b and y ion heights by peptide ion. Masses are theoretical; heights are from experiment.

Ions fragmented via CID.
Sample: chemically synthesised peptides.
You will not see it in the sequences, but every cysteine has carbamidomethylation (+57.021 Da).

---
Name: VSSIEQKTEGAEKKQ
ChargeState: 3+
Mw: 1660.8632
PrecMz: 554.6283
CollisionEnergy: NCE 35
productMz: [738.389,781.905,758.404,694.873,638.331,660.367,509.780,330.687,573.809,532.309,630.309,187.108,445.733,501.759,516.266,565.788,772.420,386.714,403.266,530.269,603.346,275.171,437.237,644.325,789.410,873.468,890.458,1002.510,387.224]
relInt: [100,56,27,22,17,11,8,7,7,6,5,4,4,4,4,4,4,3,3,3,3,2,2,2,2,2,2,2,1]
ion: ["y13²⁺","y14²⁺","b14²⁺","y12²⁺","y11²⁺","y6","y9²⁺","y6²⁺","y10²⁺","y4","b12²⁺","b2","y8²⁺","b9²⁺","b5","b11²⁺","b7","b7²⁺","y3","b10²⁺","y5","y2","b8²⁺","b6","y7","b8","y8","b9","b4"]

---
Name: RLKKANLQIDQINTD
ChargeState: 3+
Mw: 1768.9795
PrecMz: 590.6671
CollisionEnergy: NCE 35
productMz: [711.462,768.454,654.891,533.348,526.382,235.092,818.978,349.135,476.806,412.777,705.305,462.219,590.862]
relInt: [100,66,24,17,12,10,7,6,4,3,2,1,1]
ion: ["b6","b13²⁺","b11²⁺","b9²⁺","b4","y2","b14²⁺","y3","b8²⁺","b7²⁺","y6","y4","b10²⁺"]

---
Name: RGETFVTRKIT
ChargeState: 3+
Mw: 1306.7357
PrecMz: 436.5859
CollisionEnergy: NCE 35
productMz: [594.846,538.304,591.289,618.393,444.220,717.462,483.293,359.235,343.172,474.257,517.346,547.814,309.700,690.357,576.325,233.150,361.245,222.614,345.682,214.130,259.176]
relInt: [100,70,41,31,18,13,12,10,9,7,7,6,5,5,4,3,3,2,2,1,1]
ion: ["b10²⁺","b9²⁺","b5","y5","b4","y6","y8²⁺","y6²⁺","b3","b8²⁺","y4","y9²⁺","y5²⁺","b6","y10²⁺","y2","y3","b4²⁺","b6²⁺","b2","y4²⁺"]

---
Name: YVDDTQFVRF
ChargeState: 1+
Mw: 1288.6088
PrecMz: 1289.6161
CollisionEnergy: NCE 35
productMz: [797.430,912.457,1124.537,1027.484,696.383,568.324,869.368,968.436,1126.553,722.299]
relInt: [100,72,11,4,3,2,2,2,2,1]
ion: ["y6","y7","b9","y8","y5","y4","b7","b8","y9","b6"]

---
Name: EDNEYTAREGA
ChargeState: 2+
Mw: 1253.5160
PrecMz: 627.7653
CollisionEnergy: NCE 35
productMz: [604.305,767.368,503.257,432.220,583.241,554.731,979.412,488.162,651.226,505.731,896.411,276.119,752.273,1010.454,823.310,1108.454,245.077,359.120,490.209,563.244]
relInt: [100,60,54,51,21,16,15,13,11,9,8,7,6,6,4,4,3,3,2,2]
ion: ["y6","y7","y5","y4","b10²⁺","b9²⁺","b8","b4","b5","y9²⁺","y8","y3","b6","y9","b7","b9","b2","b3","b8²⁺","y10²⁺"]

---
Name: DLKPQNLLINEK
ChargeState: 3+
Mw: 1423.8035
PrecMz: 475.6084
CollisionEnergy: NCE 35
productMz: [616.366,598.854,503.282,405.229,461.771,696.367,809.452,348.687,229.118,308.687,390.198,534.806,454.266,729.451,365.229,357.213,518.313,582.325,252.145,422.250,486.280,655.396,843.493,922.536]
relInt: [100,94,87,59,51,35,17,15,11,10,10,7,6,6,5,4,4,4,3,3,2,2,2,1]
ion: ["y5","y10²⁺","y4","b7²⁺","b8²⁺","b6","b7","b6²⁺","b2","y5²⁺","y3","y9²⁺","b4","y6","y6²⁺","b3","b9²⁺","b5","y4²⁺","y7²⁺","y8²⁺","y11²⁺","y7","b8"]

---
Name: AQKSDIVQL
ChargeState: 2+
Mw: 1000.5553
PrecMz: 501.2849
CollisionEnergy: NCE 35
productMz: [435.738,742.409,643.341,260.160,802.467,359.229,371.708,870.468,200.103,328.198,674.372,415.230,530.257,465.766,472.313]
relInt: [100,55,25,18,17,13,10,10,8,6,6,4,3,2,1]
ion: ["b8²⁺","b7","b6","y2","y7","y3","b7²⁺","b8","b2","b3","y6","b4","b5","y8²⁺","y4"]

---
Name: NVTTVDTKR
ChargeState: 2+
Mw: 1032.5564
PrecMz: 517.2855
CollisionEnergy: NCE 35
productMz: [820.452,410.730,719.405,214.119,618.357,404.262,460.264,315.166,175.119,360.206,303.214,309.682,416.214,630.309,731.357,859.452]
relInt: [100,75,35,21,19,15,11,7,5,3,2,2,2,2,1,1]
ion: ["y7","y7²⁺","y6","b2","y5","y3","y8²⁺","b3","y1","y6²⁺","y2","y5²⁺","b4","b6","b7","b8"]

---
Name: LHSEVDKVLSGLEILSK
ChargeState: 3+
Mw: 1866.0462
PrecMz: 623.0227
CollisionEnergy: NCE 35
productMz: [809.415,846.493,251.150,511.287,759.461,959.577,765.443,554.803,760.920,454.745,589.356,234.145,702.440,817.462,460.313,566.293,681.320,704.378,583.314,639.856,700.922,480.292,593.874,860.978,908.484,1058.646,338.182,347.229,423.750,467.225,529.826,877.488,651.387,1021.568]
relInt: [100,31,24,19,17,16,12,10,10,9,9,8,7,6,5,5,5,5,4,4,4,3,3,3,3,3,2,2,2,2,2,2,1,1]
ion: ["b7","y8","b2","b9²⁺","y7","y9","y14²⁺","b10²⁺","b14²⁺","b8²⁺","y5","y2","y6","b15²⁺","y4","b5","b6","b13²⁺","b11²⁺","b12²⁺","y13²⁺","y9²⁺","y11²⁺","b16²⁺","b8","y10","b3","y3","y8²⁺","b4","y10²⁺","y16²⁺","y12²⁺","b9"]